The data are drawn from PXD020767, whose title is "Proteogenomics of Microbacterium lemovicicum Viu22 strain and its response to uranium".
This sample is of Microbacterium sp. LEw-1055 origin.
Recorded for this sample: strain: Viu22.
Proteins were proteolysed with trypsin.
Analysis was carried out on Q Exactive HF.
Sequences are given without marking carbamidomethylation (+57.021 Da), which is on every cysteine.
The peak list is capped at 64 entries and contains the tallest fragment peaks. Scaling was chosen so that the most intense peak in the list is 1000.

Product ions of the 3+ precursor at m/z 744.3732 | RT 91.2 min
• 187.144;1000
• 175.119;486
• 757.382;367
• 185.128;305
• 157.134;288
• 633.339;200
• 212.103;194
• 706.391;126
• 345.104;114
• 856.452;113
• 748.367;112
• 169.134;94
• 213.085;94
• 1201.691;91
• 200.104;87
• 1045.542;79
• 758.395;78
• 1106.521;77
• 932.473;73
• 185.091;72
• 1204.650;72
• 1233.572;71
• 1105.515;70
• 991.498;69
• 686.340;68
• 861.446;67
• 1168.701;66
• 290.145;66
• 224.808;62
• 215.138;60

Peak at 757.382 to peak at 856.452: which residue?
The gap is 99.070, which matches valine (V), residue mass 99.068.

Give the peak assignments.
175.12 (y1), 290.15 (y2), 633.34 (y5), 748.37 (y6), 861.45 (y7), 1105.52 (y9), 1233.57 (y11), 686.34 (b6), 757.38 (b7), 856.45 (b8), 200.10 (AAG internal), 1106.52 (y9 isotope)

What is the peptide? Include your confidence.
  LRDTAEAVAAGADEIDMVIDR (confidence 0.99)

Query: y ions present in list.
y1, y2, y5, y6, y7, y9 and y11.